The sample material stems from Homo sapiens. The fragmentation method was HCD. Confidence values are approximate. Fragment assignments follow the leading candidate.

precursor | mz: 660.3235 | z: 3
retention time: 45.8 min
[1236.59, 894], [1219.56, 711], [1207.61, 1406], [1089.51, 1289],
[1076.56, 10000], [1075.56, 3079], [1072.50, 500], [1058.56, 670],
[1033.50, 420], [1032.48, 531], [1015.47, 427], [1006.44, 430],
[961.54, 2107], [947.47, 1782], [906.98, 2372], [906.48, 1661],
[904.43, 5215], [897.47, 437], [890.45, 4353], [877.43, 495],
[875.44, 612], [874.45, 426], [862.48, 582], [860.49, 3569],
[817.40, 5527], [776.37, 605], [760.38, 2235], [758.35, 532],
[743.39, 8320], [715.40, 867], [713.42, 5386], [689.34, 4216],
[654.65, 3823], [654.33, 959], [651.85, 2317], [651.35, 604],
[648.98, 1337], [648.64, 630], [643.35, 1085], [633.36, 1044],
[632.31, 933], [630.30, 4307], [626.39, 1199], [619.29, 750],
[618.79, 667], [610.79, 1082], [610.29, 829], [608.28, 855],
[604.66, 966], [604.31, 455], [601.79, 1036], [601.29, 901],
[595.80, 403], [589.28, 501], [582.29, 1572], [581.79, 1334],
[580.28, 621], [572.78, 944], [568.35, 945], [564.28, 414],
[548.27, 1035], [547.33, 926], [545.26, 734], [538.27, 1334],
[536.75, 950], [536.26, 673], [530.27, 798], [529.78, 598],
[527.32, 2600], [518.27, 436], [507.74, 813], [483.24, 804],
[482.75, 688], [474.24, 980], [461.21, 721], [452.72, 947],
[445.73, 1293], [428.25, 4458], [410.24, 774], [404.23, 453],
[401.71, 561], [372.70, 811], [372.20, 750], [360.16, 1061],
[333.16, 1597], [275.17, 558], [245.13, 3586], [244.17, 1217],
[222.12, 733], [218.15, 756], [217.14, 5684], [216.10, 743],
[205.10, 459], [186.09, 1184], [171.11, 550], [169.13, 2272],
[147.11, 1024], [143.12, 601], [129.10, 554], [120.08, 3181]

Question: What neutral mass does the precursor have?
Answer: 1977.949 Da, where the mass equals 3 times (m/z − 1.00728).

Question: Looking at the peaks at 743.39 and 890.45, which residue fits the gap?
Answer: Measured gap 147.06 versus residue mass 147.07: a match to phenylalanine (F).

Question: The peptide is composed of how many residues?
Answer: It has 18 residues.

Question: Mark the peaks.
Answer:
* 120.08 = imm. F
* 129.10 = y1-H2O
* 147.11 = y1
* 186.09 = int(GQ)
* 205.10 = int(FG)
* 216.10 = int(QS)
* 218.15 = y2
* 333.16 = int(FGQ)
* 372.20 = b6²⁺
* 404.23 = y3
* 445.73 = b7²⁺
* 452.72 = y9²⁺
* 474.24 = b8²⁺
* 507.74 = y10-H2O²⁺
* 518.27 = y4
* 536.26 = y11-H2O²⁺
* 536.75 = y11-NH3²⁺
* 538.27 = b9²⁺
* 545.26 = y11²⁺
* 572.78 = b10-H2O²⁺
* 581.79 = b10²⁺
* 582.29 = b10²⁺+i
* 601.29 = b11-H2O²⁺
* 601.79 = b11-NH3²⁺
* 618.79 = y12²⁺
* 619.29 = y12²⁺+i
* 630.30 = b5
* 632.31 = y5
* 654.33 = prec-H2O³⁺
* 654.65 = prec-NH3³⁺
* 689.34 = y6
* 743.39 = b6
* 760.38 = y7
* 817.40 = y8
* 890.45 = b7
* 904.43 = y9
* 947.47 = b8
* 1015.47 = y10-NH3
* 1032.48 = y10
* 1072.50 = y11-NH3
* 1089.51 = y11
* 1236.59 = y12

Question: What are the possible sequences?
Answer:
  RPDNFIFGQSGAGNNWAK	almost certain, 99%

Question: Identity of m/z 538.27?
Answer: m/z 538.27 is identified as b9²⁺, representing the first 9 residues (RPDNFIFGQ), charge 2+.

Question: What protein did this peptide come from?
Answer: Tubulin beta-3 chain (TUBB3, Q13509), residues 86 to 103.

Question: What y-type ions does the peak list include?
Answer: y1, y2, y3, y4, y5, y6, y7, y8, y9, y10, y11 and y12.